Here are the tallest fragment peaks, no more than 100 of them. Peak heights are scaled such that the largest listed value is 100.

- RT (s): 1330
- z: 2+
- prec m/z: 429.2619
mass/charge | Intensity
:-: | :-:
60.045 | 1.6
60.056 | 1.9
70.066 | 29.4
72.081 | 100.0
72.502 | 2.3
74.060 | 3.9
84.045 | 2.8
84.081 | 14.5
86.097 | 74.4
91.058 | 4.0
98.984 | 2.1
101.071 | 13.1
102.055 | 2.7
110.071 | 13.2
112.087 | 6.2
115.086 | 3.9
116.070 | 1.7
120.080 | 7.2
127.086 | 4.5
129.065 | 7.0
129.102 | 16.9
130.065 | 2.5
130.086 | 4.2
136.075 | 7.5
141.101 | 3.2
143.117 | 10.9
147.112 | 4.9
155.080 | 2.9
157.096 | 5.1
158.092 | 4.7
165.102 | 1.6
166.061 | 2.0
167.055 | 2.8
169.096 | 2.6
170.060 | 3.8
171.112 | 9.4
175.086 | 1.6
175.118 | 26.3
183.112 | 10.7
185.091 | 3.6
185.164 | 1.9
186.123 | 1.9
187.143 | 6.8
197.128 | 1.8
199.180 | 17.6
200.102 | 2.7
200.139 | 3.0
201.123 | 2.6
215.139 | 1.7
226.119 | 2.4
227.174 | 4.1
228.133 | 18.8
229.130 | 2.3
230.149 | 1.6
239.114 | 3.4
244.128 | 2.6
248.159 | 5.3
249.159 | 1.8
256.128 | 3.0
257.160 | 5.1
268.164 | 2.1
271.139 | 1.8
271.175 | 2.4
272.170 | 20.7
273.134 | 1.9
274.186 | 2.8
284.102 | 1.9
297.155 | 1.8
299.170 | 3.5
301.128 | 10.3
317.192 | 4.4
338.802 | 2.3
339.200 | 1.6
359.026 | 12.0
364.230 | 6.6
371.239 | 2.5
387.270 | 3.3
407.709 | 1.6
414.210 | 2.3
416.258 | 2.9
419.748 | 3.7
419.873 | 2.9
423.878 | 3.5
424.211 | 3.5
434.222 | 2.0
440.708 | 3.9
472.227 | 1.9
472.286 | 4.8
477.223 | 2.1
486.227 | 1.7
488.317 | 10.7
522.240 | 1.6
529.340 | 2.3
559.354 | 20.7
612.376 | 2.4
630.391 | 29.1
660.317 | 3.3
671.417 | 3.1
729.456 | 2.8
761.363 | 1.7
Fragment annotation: 175.118 -> y1 +R; 274.186 -> y2 +V; 387.270 -> y3 +I; 488.317 -> y4 +T; 559.354 -> y5 +A; 630.391 -> y6 +A; 729.456 -> y7 +V; 129.065 -> b2 +GA; 228.133 -> b3 +V; 299.170 -> b4 +A; 158.092 -> y1-NH3; 257.160 -> y2-NH3; 271.175 -> y5-H2O^2+; 612.376 -> y6-H2O; 101.071 -> a2; 200.139 -> a3; 143.117 -> internal AV-CO; 171.112 -> internal AV; 187.143 -> internal TI-CO; 197.128 -> internal TI-H2O; 215.139 -> internal TI; 226.119 -> internal AAT-H2O; 244.128 -> internal AAT; 72.081 -> Imm-V; 74.060 -> Imm-T; 86.097 -> Imm-L/I; 112.087 -> Imm-R-NH3
Interpretation: GAVAATIVR
Match probability: 99%
Modified residues: none
Explained intensity: 53%
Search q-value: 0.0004
Taxon: Nitrospira moscoviensis
Measured neutral mass: 856.509 Da
Order taken from the database: G1-A2

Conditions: This one is from Nitrospira moscoviensis. Conditions of this sample: run type: fraction series; strain: M-1; genome: NZ_CP011801.1; material: cells; medium: NOB mineral salts medium with nitrite; setting: membrane bioreactor, steady state; extract: soluble protein fraction, high pH reversed-phase fractionated; fraction: high pH fraction 3. For digestion, trypsin was used. Source instrument: Q Exactive.